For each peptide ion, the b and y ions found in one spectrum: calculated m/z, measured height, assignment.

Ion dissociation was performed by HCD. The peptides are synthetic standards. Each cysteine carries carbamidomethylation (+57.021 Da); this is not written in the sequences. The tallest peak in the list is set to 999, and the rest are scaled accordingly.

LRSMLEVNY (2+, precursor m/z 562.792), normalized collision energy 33
182.081 205 y1
270.192 15 b2
296.124 131 y2
301.178 9 b5^2
357.224 14 b3
365.699 17 b6^2
488.265 80 b4
601.349 213 b5
730.392 999 b6
829.460 333 b7
943.503 250 b8

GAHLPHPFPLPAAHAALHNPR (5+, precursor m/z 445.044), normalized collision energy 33
129.066 37 b2
136.589 17 y2^2
175.119 191 y1
262.140 126 y4^2
266.125 386 b3
272.172 427 y2
305.835 125 y8^3
307.164 169 b6^2
318.682 48 y5^2
329.514 25 y9^3
354.201 41 y6^2
355.690 121 b7^2
379.209 292 b4
385.544 322 y11^3
386.215 421 y3
389.720 133 y7^2
423.239 14 y12^3
429.224 494 b8^2
455.590 55 y13^3
458.249 320 y8^2
476.262 62 b5
477.751 114 b9^2
481.926 65 b14^3
493.768 207 y9^2
504.613 18 y14^3
505.605 73 b15^3
523.274 207 y4
529.284 240 b16^3
529.286 240 y10^2
534.293 240 b10^2
566.979 11 b17^3
577.812 999 y11^2
582.819 28 b11^2
613.320 257 b6
618.338 67 b12^2
634.355 71 y12^2
636.358 150 y5
653.856 44 b13^2
682.881 69 y13^2
707.395 216 y6
778.432 226 y7
793.423 14 b16^2
857.442 45 b8
915.491 43 y8
986.528 24 y9
1067.578 18 b10
1154.618 26 y11

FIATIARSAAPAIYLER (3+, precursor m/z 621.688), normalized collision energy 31
175.119 44 y1
261.160 126 b2
304.162 10 y2
332.197 30 b3
417.246 22 y3
431.245 87 y7^2
433.245 10 b4
580.309 56 y4
659.367 67 y12^2
693.393 46 y5
715.909 75 y13^2
764.430 38 y6
766.433 186 y14^2
801.952 999 y15^2
858.494 78 y16^2
861.483 86 y7
931.536 17 b9
932.520 28 y8
1002.573 54 b10
1003.557 35 y9

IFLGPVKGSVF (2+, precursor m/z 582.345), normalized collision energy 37
166.086 397 y1
261.160 999 b2
265.155 47 y2
374.244 30 b3
431.265 31 b4
528.318 8 b5
537.303 579 y5
627.386 11 b6
636.372 54 y6
733.424 265 y7
790.446 521 y8
812.503 20 b8
899.535 70 b9
903.530 288 y9
998.603 19 b10
1050.598 59 y10

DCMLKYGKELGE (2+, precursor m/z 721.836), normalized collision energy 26
148.060 279 y1
205.082 209 y2
276.065 999 b2
318.166 173 y3
407.105 842 b3
447.209 71 y4
520.189 341 b4
563.257 229 b9^2
575.304 111 y5
584.308 122 y10^2
619.799 468 b10^2
632.325 256 y6
664.323 575 y11^2
795.388 493 y7
811.348 188 b6
868.369 69 b7
923.483 551 y8
996.464 100 b8
1036.567 263 y9
1125.507 126 b9
1167.608 189 y10

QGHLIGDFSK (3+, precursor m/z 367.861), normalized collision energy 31
147.113 508 y1
191.110 36 y3^2
218.619 170 b4^2
234.145 886 y2
323.146 285 b3
381.213 608 y3
436.230 446 b4
496.240 221 y4
553.262 999 y5
666.346 269 y6
779.430 129 y7